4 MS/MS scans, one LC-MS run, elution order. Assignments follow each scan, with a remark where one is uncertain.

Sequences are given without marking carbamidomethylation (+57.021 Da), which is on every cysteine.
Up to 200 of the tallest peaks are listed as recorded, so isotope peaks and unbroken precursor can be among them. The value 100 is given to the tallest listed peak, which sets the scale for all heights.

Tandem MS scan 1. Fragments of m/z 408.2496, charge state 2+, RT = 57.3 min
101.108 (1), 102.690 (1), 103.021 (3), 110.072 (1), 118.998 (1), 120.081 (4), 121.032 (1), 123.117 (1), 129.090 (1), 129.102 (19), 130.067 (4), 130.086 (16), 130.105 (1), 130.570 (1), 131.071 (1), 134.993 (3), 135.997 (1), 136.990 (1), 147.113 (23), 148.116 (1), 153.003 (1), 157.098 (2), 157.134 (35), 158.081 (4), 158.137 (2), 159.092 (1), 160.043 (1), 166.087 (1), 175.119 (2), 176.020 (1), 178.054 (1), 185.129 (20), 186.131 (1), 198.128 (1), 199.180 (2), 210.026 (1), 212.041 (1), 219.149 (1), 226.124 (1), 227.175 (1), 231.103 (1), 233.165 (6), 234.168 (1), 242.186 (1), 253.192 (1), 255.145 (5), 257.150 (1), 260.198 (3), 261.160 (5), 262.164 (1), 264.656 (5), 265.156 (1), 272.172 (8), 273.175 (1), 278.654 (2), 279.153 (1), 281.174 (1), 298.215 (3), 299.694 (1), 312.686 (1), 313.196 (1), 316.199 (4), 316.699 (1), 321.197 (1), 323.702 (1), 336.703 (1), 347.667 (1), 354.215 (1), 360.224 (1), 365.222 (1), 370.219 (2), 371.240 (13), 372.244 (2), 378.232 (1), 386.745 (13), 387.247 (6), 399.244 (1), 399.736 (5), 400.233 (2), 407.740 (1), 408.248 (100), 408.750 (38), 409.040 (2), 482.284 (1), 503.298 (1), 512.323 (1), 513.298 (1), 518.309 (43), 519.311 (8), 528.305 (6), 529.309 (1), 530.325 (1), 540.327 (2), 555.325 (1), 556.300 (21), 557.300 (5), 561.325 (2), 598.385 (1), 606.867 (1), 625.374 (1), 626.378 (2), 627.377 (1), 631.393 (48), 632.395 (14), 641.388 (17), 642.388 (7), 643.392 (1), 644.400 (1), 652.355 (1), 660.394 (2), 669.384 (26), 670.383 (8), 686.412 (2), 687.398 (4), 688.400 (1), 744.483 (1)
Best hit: no peptide assigned

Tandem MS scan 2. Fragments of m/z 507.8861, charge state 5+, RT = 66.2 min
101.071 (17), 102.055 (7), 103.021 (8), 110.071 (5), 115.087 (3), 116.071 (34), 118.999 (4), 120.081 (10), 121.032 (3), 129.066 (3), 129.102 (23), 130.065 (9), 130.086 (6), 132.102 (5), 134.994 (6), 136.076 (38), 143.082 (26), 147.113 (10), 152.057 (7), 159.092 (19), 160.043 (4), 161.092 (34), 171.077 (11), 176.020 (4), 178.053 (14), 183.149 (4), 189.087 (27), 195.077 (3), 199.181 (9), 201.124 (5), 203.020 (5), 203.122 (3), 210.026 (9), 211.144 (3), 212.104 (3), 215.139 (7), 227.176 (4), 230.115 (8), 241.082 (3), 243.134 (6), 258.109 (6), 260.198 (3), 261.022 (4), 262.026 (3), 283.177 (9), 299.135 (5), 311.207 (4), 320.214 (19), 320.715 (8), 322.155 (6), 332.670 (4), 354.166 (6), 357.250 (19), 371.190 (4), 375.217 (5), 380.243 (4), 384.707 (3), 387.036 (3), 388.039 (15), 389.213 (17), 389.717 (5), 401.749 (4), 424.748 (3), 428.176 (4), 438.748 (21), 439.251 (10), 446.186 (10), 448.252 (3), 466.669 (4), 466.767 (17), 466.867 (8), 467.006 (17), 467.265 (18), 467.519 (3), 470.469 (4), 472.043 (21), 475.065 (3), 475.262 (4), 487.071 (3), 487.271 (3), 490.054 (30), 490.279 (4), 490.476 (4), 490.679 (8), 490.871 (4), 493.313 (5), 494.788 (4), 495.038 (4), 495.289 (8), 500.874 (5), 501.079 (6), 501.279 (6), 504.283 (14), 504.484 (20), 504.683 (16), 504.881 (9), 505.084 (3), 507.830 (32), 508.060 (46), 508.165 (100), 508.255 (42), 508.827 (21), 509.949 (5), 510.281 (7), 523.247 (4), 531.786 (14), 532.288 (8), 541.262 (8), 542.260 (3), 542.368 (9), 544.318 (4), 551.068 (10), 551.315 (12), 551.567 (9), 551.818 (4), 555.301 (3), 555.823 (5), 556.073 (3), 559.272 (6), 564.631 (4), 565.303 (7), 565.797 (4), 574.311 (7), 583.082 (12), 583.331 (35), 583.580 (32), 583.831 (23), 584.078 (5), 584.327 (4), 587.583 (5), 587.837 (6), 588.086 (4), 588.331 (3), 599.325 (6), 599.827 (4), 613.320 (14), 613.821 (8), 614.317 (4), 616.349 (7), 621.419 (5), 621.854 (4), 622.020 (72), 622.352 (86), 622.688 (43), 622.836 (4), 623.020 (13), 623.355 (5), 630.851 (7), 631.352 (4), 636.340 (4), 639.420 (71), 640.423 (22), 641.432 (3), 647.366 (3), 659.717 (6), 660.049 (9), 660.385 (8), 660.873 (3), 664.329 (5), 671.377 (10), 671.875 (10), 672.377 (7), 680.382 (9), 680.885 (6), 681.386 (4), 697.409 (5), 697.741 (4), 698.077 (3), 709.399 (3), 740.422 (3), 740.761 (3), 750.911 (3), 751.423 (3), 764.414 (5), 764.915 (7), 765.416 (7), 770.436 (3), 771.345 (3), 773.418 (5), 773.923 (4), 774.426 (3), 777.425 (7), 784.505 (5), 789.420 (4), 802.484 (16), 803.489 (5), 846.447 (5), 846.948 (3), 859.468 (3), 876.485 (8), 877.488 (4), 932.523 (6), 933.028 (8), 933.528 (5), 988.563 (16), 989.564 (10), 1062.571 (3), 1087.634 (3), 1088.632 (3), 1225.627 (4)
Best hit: STQEIIPCRIHLVWYPGKPLK (prob. 99%)
Chemical formula: C118H187N31O29S
Theoretical neutral mass: 2534.3832 Da
Precursor mass error: +4.3 ppm
Matched intensity: 41%
Residues the ladder does not order: P7-L12, G17-K18
Assignments: [(147.113, "y1 +K"), (260.198, "y2 +L"), (357.250, "y3 +P"), (542.368, "y5 +GK"), (639.420, "y6 +P"), (320.214, "y6^2"), (802.484, "y7 +Y"), (401.749, "y7^2"), (988.563, "y8 +W"), (494.788, "y8^2"), (1087.634, "y9 +V"), (544.318, "y9^2"), (932.523, "y15^2"), (622.020, "y15^3"), (659.717, "y16^3 +I"), (697.409, "y17^3 +I"), (740.422, "y18^3 +E"), (490.476, "y20^5 +TQ"), (189.087, "b2 +ST"), (446.186, "b4 +QE"), (559.272, "b5 +I"), (129.102, "y1-H2O"), (130.086, "y1-NH3"), (660.873, "y11-NH3^2"), (171.077, "b2-H2O"), (299.135, "b3-H2O"), (428.176, "b4-H2O"), (541.262, "b5-H2O"), (765.416, "b13-H2O^2"), (161.092, "a2"), (504.283, "precursor-H2O^5"), (504.484, "precursor-NH3^5"), (283.177, "int PGK"), (371.190, "int QEI"), (493.313, "int PGKPL"), (777.425, "int PCRIHL"), (101.071, "immonium Q"), (102.055, "immonium E"), (110.071, "immonium H"), (136.076, "immonium Y"), (159.092, "immonium W"), (320.715, "y6^2 isotope"), (490.679, "y20^5 isotope"), (504.683, "precursor-NH3^5 isotope"), (504.881, "precursor-NH3^5 2nd isotope"), (505.084, "precursor-NH3^5 3rd isotope"), (542.260, "b5-H2O isotope"), (622.352, "y15^3 isotope"), (622.688, "y15^3 2nd isotope"), (623.020, "y15^3 3rd isotope"), (640.423, "y6 isotope"), (641.432, "y6 2nd isotope"), (660.049, "y16^3 isotope"), (660.385, "y16^3 2nd isotope"), (697.741, "y17^3 isotope"), (698.077, "y17^3 2nd isotope"), (740.761, "y18^3 isotope"), (803.489, "y7 isotope"), (933.028, "y15^2 isotope"), (933.528, "y15^2 2nd isotope"), (989.564, "y8 isotope"), (1088.632, "y9 isotope")]

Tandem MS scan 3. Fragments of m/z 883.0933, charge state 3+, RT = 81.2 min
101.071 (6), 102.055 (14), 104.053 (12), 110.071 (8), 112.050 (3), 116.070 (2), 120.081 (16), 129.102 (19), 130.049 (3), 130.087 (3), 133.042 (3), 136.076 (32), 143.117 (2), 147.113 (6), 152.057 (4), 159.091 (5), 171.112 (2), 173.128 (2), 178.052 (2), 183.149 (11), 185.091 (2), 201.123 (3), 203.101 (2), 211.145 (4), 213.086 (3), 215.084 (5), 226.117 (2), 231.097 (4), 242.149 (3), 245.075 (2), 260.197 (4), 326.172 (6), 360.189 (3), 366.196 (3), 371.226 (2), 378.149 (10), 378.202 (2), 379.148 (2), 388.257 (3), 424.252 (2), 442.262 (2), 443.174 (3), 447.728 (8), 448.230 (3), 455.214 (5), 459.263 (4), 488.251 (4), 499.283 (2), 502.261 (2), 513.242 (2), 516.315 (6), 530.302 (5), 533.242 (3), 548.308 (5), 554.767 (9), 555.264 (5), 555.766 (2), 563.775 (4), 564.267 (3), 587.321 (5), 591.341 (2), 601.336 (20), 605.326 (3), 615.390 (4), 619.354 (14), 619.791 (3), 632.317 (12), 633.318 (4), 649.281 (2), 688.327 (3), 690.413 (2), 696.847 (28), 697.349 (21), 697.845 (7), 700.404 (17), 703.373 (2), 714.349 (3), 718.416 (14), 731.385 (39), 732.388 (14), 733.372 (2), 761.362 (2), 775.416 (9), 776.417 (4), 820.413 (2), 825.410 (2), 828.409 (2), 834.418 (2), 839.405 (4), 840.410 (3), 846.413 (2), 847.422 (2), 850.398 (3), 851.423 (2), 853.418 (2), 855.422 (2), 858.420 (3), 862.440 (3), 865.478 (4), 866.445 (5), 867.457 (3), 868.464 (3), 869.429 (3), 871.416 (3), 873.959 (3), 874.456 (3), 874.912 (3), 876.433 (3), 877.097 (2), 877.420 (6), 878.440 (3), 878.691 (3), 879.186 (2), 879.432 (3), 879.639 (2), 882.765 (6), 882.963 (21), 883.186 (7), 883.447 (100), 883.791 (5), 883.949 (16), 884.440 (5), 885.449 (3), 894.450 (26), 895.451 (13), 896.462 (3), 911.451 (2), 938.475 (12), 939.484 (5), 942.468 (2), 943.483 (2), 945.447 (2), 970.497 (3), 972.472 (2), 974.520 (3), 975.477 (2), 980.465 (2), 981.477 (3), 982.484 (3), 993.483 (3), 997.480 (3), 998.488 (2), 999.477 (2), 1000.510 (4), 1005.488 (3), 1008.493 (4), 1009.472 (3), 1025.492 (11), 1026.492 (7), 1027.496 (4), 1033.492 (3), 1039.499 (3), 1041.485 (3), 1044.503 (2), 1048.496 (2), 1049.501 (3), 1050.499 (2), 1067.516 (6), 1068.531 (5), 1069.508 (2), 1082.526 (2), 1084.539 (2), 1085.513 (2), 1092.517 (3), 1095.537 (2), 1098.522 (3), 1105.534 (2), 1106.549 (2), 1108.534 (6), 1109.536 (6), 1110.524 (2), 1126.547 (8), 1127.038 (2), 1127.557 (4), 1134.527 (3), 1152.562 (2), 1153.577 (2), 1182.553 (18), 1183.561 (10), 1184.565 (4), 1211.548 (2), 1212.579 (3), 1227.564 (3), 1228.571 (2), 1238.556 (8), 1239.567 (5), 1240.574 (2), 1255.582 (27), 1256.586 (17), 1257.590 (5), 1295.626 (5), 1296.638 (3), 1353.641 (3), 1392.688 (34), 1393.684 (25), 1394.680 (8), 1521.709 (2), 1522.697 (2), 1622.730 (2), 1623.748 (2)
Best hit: (+43.01)-RGFEVVYMTEPIDEYCVQQLK (prob. 60%)
Assignments: [(147.113, "y1 +K"), (260.197, "y2 +L"), (388.257, "y3 +Q"), (516.315, "y4 +Q"), (615.390, "y5 +V"), (775.416, "y6 +C"), (938.475, "y7 +Y"), (1067.516, "y8 +E"), (1182.553, "y9 +D"), (1295.626, "y10 +I"), (1392.688, "y11 +P"), (696.847, "y11^2"), (761.362, "y12^2 +E"), (877.420, "y14^2 +MT"), (632.317, "b5"), (731.385, "b6 +V"), (366.196, "b6^2"), (894.450, "b7 +Y"), (447.728, "b7^2"), (1025.492, "b8 +M"), (1126.547, "b9 +T"), (563.775, "b9^2"), (1255.582, "b10 +E"), (129.102, "y1-H2O"), (130.087, "y1-NH3"), (371.226, "y3-NH3"), (1049.501, "y8-H2O"), (688.327, "y11-NH3^2"), (999.477, "y16-H2O^2"), (876.433, "b7-H2O"), (1108.534, "b9-H2O"), (554.767, "b9-H2O^2"), (1238.556, "b10-NH3"), (877.097, "precursor-H2O^3"), (183.149, "int PI-CO"), (203.101, "int TE-CO"), (211.145, "int PI"), (213.086, "int TE-H2O"), (231.097, "int TE"), (242.149, "int QL"), (245.075, "int DE"), (326.172, "int PID"), (455.214, "int EPID"), (101.071, "immonium Q"), (102.055, "immonium E"), (104.053, "immonium M"), (120.081, "immonium F"), (133.042, "immonium C(cam)"), (136.076, "immonium Y"), (448.230, "b7^2 isotope"), (555.264, "b9-H2O^2 isotope"), (555.766, "b9-H2O^2 2nd isotope"), (633.318, "b5 isotope"), (697.349, "y11^2 isotope"), (697.845, "y11^2 2nd isotope"), (732.388, "b6 isotope"), (776.417, "y6 isotope"), (895.451, "b7 isotope"), (939.484, "y7 isotope"), (1026.492, "b8 isotope"), (1027.496, "b8 2nd isotope"), (1050.499, "y8-H2O isotope"), (1109.536, "b9-H2O isotope"), (1127.557, "b9 isotope"), (1183.561, "y9 isotope"), (1184.565, "y9 2nd isotope"), (1239.567, "b10-NH3 isotope"), (1240.574, "b10-NH3 2nd isotope"), (1256.586, "b10 isotope"), (1257.590, "b10 2nd isotope"), (1296.638, "y10 isotope"), (1393.684, "y11 isotope"), (1394.680, "y11 2nd isotope")]

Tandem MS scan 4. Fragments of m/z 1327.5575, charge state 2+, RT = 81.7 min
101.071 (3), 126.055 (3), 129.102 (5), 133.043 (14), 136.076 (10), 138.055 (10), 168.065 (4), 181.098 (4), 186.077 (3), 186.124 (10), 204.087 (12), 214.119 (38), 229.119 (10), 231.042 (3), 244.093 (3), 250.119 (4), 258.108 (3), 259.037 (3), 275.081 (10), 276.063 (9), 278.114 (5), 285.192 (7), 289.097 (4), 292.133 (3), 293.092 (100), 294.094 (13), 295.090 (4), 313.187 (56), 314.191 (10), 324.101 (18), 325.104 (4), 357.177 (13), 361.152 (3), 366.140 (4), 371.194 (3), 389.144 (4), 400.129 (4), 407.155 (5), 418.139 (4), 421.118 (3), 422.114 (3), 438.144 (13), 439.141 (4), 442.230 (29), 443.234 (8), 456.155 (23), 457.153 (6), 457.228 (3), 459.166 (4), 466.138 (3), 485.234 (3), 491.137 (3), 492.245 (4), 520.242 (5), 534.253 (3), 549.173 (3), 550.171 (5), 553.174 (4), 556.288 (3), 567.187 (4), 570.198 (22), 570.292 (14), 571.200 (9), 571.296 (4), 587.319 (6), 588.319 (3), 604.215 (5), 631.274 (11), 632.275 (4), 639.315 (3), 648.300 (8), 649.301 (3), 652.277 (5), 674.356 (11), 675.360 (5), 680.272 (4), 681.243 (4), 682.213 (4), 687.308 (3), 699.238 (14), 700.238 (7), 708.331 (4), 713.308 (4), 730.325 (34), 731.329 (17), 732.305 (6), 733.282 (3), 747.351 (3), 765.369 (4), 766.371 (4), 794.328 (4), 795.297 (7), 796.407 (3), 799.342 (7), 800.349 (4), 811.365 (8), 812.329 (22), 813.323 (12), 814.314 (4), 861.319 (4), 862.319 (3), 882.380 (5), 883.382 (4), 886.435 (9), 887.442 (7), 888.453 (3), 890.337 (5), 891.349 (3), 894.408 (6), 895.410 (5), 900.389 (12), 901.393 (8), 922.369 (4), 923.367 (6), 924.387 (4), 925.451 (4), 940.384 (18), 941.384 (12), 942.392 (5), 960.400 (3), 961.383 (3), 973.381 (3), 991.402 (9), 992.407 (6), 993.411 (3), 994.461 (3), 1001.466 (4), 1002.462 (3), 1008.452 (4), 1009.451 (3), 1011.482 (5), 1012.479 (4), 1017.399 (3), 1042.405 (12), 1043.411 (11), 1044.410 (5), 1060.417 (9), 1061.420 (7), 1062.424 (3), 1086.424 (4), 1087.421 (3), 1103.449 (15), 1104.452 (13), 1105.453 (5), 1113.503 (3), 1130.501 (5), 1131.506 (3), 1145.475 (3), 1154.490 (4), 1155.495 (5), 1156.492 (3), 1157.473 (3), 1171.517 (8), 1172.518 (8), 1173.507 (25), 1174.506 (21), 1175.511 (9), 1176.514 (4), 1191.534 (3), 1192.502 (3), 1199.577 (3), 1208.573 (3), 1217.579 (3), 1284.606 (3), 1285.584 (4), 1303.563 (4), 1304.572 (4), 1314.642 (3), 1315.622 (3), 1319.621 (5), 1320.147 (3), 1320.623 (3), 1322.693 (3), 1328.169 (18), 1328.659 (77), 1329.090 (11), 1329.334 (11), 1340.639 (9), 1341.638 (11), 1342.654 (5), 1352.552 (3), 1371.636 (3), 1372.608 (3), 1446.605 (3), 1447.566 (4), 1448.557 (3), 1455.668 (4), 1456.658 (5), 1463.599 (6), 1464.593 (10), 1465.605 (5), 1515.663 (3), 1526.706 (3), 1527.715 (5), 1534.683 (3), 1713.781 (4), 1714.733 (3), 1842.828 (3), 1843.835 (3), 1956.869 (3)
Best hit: (+43.01)-GIVEQCCTSICSLYQLENYCN (prob. 90%)
Chemical formula: C108H168N30O40S4
Theoretical neutral mass: 2653.0917 Da
Precursor mass error: +3.3 ppm
Matched intensity: 56%
Residues the ladder does not order: G1-I2, C7-T8, S9-I10, S12-L13, C20-N21
Assignments: [(293.092, "y2 +CN"), (456.155, "y3 +Y"), (570.198, "y4 +N"), (699.238, "y5 +E"), (812.329, "y6 +L"), (940.384, "y7 +Q"), (1103.449, "y8 +Y"), (1303.563, "y10 +SL"), (1463.599, "y11 +C"), (214.119, "b2 +(+43.01)-GI"), (313.187, "b3 +V"), (442.230, "b4 +E"), (570.292, "b5 +Q"), (730.325, "b6 +C"), (991.402, "b8 +CT"), (1714.733, "b14"), (275.081, "y2-H2O"), (276.063, "y2-NH3"), (438.144, "y3-H2O"), (553.174, "y4-NH3"), (682.213, "y5-NH3"), (795.297, "y6-NH3"), (922.369, "y7-H2O"), (923.367, "y7-NH3"), (1086.424, "y8-NH3"), (973.381, "b8-H2O"), (1060.417, "b9-H2O"), (1173.507, "b10-H2O"), (186.124, "a2"), (285.192, "a3"), (229.119, "int VE"), (244.093, "int EN"), (250.119, "int NY-CO"), (258.108, "int EQ"), (278.114, "int NY"), (289.097, "int QC"), (324.101, "int YC"), (357.177, "int VEQ"), (361.152, "int SIC"), (371.194, "int QLE"), (389.144, "int ENY-H2O"), (400.129, "int EQC-H2O"), (407.155, "int ENY"), (418.139, "int EQC"), (422.114, "int CCT"), (485.234, "int QLEN"), (492.245, "int SLYQ"), (520.242, "int LENY"), (534.253, "int YQLE"), (567.187, "int ENYC"), (101.071, "immonium Q"), (133.043, "immonium C(cam)"), (136.076, "immonium Y"), (294.094, "y2 isotope"), (314.191, "b3 isotope"), (325.104, "int YC isotope"), (443.234, "b4 isotope"), (571.200, "y4 isotope"), (571.296, "b5 isotope"), (700.238, "y5 isotope"), (731.329, "b6 isotope"), (941.384, "y7 isotope"), (942.392, "y7 2nd isotope"), (992.407, "b8 isotope"), (993.411, "b8 2nd isotope"), (1061.420, "b9-H2O isotope"), (1062.424, "b9-H2O 2nd isotope"), (1087.421, "y8-NH3 isotope"), (1104.452, "y8 isotope"), (1105.453, "y8 2nd isotope"), (1174.506, "b10-H2O isotope"), (1175.511, "b10-H2O 2nd isotope"), (1176.514, "b10-H2O 3rd isotope"), (1304.572, "y10 isotope"), (1464.593, "y11 isotope"), (1465.605, "y11 2nd isotope")]

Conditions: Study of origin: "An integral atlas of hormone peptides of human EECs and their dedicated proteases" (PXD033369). Sample origin: Homo sapiens. Human ileum-derived organoids with doxycycline-inducible NEUROG3 were differentiated into enteroendocrine cells to study prohormone processing. CRISPR-Cas9 knockouts of hormone-processing proteases (PCSK1, PCSK2, PCSK1/PCSK2, CPE, CPB1 and others) were compared with parental and wild-type sibling clones by peptidomics of intracellular lysates and stimulated secretomes, in technical triplicates. Recorded for this sample: genotype: PCSK1 and PCSK2 double knockout. Peptides were generated by digestion with trypsin. The instrument was Orbitrap Exploris 480.